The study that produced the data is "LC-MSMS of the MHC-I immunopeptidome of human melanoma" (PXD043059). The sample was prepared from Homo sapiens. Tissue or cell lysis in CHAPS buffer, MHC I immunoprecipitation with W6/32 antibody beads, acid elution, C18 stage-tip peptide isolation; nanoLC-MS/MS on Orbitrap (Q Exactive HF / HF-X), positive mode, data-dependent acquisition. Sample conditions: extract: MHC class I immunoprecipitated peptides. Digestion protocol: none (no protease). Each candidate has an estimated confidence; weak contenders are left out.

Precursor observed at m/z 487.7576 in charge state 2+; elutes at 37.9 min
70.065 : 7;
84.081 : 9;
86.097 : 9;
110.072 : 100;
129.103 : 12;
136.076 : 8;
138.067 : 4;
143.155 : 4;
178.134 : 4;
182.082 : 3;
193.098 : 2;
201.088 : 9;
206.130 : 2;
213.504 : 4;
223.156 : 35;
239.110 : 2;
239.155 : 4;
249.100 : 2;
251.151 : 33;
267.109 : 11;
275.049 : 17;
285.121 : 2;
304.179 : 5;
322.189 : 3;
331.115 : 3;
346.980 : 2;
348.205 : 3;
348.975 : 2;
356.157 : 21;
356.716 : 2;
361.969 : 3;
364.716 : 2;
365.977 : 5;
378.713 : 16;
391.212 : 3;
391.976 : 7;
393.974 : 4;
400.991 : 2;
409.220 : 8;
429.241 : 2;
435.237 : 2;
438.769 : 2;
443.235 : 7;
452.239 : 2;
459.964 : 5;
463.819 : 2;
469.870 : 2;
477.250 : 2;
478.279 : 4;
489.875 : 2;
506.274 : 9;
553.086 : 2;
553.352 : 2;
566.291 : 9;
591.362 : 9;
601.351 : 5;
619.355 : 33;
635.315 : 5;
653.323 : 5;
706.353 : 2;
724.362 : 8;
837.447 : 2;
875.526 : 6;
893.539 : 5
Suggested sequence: HLASPIHEA (confidence 99%)
Molecular formula: C43H67N13O13
Mass error: +2.6 ppm
Share of listed intensity explained: 72%
Cleavages seen: 8 of 8
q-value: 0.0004
Assignments: imm. P = 70.065; imm. L/I = 86.097; imm. H = 110.072; y2-H2O = 201.088; a2 = 223.156; HE-H2O internal = 249.100; b2 = 251.151; HE internal = 267.109; b3-H2O = 304.179; b3 = 322.189; PIH internal = 348.205; y3 = 356.157; b7++ = 378.713; b4-H2O = 391.212; b4 = 409.220; SPIH internal = 435.237; b8++ = 443.235; PIHE internal = 477.250; a5 = 478.279; b5 = 506.274; y5 = 566.291; a6 = 591.362; b6-H2O = 601.351; b6 = 619.355; y6-H2O = 635.315; y6 = 653.323; y7-H2O = 706.353; y7 = 724.362; y8 = 837.447